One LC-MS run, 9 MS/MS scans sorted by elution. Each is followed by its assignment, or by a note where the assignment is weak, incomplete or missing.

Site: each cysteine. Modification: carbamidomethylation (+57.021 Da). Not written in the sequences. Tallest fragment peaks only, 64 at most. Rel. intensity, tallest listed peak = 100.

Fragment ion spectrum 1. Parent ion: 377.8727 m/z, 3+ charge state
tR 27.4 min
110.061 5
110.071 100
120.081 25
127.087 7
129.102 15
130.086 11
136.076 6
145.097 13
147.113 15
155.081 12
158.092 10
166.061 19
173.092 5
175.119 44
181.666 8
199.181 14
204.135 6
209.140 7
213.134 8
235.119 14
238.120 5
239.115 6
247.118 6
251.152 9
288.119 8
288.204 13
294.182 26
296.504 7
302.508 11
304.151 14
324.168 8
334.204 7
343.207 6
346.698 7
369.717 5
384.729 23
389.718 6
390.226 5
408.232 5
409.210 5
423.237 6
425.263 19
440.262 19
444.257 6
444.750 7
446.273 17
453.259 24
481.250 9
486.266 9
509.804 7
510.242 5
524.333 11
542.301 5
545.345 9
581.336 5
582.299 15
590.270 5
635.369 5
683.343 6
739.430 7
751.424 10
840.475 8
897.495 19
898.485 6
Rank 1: HPGTSQVHLR - confident, 99%
Monoisotopic mass: 1130.5945 Da | Precursor mass error: +1.6 ppm | Cleavages seen: 7 of 9 | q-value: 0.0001
Fragment annotation:
mz,ion
110.071,immonium H
158.092,y1-NH3
175.119,y1
213.134,y3(2+)
235.119,b2
288.204,y2
408.232,y3-NH3
425.263,y3
524.333,y4
590.270,b6-H2O
635.369,y5-NH3
739.430,y6
840.475,y7
897.495,y8

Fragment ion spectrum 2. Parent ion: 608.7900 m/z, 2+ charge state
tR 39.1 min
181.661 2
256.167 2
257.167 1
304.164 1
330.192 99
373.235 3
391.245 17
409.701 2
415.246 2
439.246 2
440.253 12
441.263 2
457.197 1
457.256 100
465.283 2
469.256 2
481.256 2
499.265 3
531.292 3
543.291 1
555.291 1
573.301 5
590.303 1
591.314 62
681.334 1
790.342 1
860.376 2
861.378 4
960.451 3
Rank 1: [Acetyl]-VAADHASNYAR - possible, 60%
Fragment annotation:
mz,ion
256.167,a3
409.701,y7(2+)
681.334,y6
790.342,b8-H2O

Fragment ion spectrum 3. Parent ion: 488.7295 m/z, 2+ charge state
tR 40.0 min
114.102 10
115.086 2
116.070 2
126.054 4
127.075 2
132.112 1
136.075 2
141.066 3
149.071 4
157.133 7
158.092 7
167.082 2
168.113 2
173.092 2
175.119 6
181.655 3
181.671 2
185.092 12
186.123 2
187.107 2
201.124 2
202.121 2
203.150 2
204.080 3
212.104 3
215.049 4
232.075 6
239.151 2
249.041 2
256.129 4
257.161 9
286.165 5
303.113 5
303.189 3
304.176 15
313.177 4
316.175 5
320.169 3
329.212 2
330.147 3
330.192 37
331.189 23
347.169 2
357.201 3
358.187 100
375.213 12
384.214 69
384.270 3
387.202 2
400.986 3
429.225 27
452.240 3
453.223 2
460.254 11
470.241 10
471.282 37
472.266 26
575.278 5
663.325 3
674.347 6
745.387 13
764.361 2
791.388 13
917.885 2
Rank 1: ACAVDIGDR - probable, 90%
Monoisotopic mass: 975.4444 Da | Precursor mass error: +0.1 ppm | Cleavages seen: 6 of 8 | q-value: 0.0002
Fragment annotation:
mz,ion
158.092,y1-NH3
175.119,y1
204.080,a2
232.075,b2
303.113,b3
347.169,y3
460.254,y4
575.278,y5
674.347,y6
745.387,y7

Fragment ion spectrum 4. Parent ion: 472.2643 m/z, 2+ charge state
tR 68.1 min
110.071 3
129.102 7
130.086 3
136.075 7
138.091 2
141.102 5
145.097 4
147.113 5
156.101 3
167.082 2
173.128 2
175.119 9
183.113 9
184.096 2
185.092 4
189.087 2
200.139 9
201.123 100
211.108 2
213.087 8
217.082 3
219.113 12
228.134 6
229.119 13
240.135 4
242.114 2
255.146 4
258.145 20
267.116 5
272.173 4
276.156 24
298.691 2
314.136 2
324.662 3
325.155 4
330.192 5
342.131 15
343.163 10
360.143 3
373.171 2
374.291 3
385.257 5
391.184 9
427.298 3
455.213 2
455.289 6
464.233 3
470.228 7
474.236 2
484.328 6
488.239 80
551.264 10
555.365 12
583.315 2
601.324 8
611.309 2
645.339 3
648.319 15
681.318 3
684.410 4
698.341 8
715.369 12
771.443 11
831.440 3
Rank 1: ATSEAVLPR - probable, 90%
Monoisotopic mass: 942.5134 Da | Precursor mass error: +0.6 ppm | Cleavages seen: 7 of 8 | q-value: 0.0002
Fragment annotation:
mz,ion
145.097,a2
175.119,y1
242.114,b3-H2O
255.146,y2-NH3
272.173,y2
385.257,y3
484.328,y4
555.365,y5
684.410,y6
771.443,y7
Probably mixed in: DLNIPDEK (2+), giving y1 147.113, b2 229.119, y2 276.156, b3 343.163, y3 391.184, y4 488.239, y5 601.324, y6 715.369

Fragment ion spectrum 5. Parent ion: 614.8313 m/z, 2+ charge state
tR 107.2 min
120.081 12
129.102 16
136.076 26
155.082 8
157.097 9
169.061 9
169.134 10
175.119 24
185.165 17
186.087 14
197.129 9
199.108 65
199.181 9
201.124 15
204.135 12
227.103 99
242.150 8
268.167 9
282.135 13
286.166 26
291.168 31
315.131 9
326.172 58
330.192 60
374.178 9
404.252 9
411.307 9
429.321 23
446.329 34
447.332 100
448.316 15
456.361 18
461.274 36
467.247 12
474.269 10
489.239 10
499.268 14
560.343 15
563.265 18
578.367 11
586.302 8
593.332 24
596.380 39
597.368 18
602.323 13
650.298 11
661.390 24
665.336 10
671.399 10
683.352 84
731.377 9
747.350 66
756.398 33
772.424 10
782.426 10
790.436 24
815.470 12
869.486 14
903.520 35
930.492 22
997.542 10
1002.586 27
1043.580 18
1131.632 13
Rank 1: GQIDDLIGEIR - probable, 90%
Monoisotopic mass: 1227.6459 Da | Precursor mass error: +1.7 ppm | Cleavages seen: 5 of 10 | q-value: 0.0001
Fragment annotation:
mz,ion
169.061,b2-NH3
175.119,y1
186.087,b2
474.269,y4
815.470,y7
930.492,y8
1043.580,y9

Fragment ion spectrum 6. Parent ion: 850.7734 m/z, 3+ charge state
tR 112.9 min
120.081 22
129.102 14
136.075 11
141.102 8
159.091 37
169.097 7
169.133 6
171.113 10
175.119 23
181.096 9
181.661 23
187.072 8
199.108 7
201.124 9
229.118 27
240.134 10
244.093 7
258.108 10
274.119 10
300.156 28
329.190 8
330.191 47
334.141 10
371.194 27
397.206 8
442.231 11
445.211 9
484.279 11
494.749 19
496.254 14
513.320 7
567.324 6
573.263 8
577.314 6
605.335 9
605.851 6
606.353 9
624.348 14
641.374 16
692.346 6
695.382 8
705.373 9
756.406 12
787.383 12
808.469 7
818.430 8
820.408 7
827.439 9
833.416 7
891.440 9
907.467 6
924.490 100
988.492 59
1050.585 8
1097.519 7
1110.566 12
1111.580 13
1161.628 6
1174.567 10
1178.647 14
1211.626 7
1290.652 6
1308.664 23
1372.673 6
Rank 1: LDAALAKPAAQQPTWPADQALAM[Oxidation]R - confident, 99%
Monoisotopic mass: 2549.3060 Da | Precursor mass error: -3.0 ppm | Cleavages seen: 13 of 23 | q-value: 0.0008
Fragment annotation:
mz,ion
159.091,immonium W
175.119,y1
201.124,a2
229.118,b2
240.134,internal PAA
258.108,internal DAA
300.156,b3
371.194,b4
484.279,b5
494.749,y9(2+)
496.254,internal PAAQQ
577.314,y5
641.374,y6-CH4SO
705.373,y6
756.406,y7-CH4SO
820.408,y7
827.439,y8-CH4SO
891.440,y8
924.490,y9-CH4SO
988.492,y9
1050.585,b11
1110.566,y10-CH4SO
1161.628,b12-NH3
1174.567,y10
1178.647,b12
1211.626,y11-CH4SO
1308.664,y12-CH4SO
1372.673,y12

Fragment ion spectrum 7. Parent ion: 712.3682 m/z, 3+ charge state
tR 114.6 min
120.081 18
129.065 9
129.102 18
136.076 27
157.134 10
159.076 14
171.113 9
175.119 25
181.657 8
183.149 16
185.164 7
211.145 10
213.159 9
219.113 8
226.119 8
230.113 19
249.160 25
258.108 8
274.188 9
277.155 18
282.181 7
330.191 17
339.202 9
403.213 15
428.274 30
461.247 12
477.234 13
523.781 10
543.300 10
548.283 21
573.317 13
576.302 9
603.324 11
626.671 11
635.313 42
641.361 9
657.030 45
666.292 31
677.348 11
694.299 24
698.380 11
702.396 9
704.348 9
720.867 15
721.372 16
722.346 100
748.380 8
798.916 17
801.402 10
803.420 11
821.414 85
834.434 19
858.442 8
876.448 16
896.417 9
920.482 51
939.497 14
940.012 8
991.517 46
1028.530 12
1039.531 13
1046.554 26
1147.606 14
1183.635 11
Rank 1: EQPLAGVSGASVAEHVTVPMR - confident, 99%
Monoisotopic mass: 2134.0841 Da | Precursor mass error: -0.6 ppm | Cleavages seen: 10 of 20 | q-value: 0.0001
Fragment annotation:
mz,ion
175.119,y1
230.113,a2
258.108,b2
282.181,internal PLA
339.202,internal QPL
403.213,y3
603.324,y5
626.671,y19(3+)
677.348,y13(2+)
702.396,y6
720.867,y14(2+)
721.372,y14(2+) 13C
798.916,y16(2+)
821.414,b9-H2O
834.434,y17(2+)
858.442,b18-NH3(2+)
939.497,y19(2+)
1039.531,y9
Probably mixed in: YLEAVTAAGLGVAVVSSSANTR (3+), giving b2 277.155, y4 461.247, b4 477.234, b5 576.302, y6 635.313, y7 722.346, b9 876.448, y9 920.482, y10 991.517, b11 1046.554, y12 1147.606

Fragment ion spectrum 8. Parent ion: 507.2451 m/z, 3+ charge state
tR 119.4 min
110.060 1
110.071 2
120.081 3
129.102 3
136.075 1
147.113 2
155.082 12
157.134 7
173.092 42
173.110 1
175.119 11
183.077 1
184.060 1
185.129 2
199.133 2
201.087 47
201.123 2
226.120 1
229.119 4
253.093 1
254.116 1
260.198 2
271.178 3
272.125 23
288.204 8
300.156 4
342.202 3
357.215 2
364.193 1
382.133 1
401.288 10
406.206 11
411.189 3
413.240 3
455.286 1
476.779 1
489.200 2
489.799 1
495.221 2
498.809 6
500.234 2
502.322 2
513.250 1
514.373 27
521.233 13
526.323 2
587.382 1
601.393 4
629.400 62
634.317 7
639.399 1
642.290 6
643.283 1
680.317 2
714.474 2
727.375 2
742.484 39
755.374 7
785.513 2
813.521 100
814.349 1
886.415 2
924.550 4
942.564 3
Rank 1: FIHDELMLDGSSR - probable, 90%
Monoisotopic mass: 1518.7137 Da | Precursor mass error: -0.1 ppm | Cleavages seen: 7 of 12 | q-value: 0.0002
Fragment annotation:
mz,ion
110.071,immonium H
120.081,immonium F
175.119,y1
406.206,y4
513.250,b4
521.233,y5
634.317,y6
642.290,b5
727.375,a6
755.374,b6
886.415,b7
Probably mixed in: AEALDLILR (2+), giving b2 201.087, b3 272.125, y2 288.204, y3 401.288, b5 500.234, y4 514.373, y5 629.400, y6 742.484, y7 813.521, y8 942.564

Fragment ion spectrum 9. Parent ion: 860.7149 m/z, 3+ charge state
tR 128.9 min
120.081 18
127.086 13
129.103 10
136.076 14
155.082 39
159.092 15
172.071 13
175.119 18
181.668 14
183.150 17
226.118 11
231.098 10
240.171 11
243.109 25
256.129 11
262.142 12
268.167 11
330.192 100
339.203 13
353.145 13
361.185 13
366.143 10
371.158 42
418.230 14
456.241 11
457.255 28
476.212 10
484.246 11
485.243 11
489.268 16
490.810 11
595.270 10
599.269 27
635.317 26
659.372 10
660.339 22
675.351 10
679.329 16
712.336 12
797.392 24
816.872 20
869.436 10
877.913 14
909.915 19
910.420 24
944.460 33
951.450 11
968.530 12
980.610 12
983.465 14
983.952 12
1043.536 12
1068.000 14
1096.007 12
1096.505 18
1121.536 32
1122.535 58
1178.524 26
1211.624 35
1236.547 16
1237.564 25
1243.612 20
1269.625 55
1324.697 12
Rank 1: GNAM[Oxidation]GPAFWSEM[Oxidation]PEVFHALDADR - confident, 99%
Monoisotopic mass: 2579.1209 Da | Precursor mass error: +0.7 ppm | Cleavages seen: 13 of 22 | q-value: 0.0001
Fragment annotation:
mz,ion
120.081,immonium F
159.092,immonium W
172.071,b2
175.119,y1
226.118,internal GPA
243.109,b3
361.185,y3
476.212,y4
635.317,y11(2+)
660.339,y6
797.392,y7
816.872,y14(2+)
877.913,y15-CH4SO(2+)
909.915,y15(2+)
910.420,y15(2+) 13C
944.460,y8
1043.536,y9
1096.007,y19(2+)
1096.505,y19(2+) 13C
1269.625,y11

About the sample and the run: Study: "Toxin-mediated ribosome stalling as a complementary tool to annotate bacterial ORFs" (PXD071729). The analysed material came from Mycobacterium tuberculosis H37Rv. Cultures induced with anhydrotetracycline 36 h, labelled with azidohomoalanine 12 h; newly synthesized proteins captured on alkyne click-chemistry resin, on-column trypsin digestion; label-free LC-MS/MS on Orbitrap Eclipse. Protease for the digest: trypsin. The peptides were measured on Orbitrap Eclipse.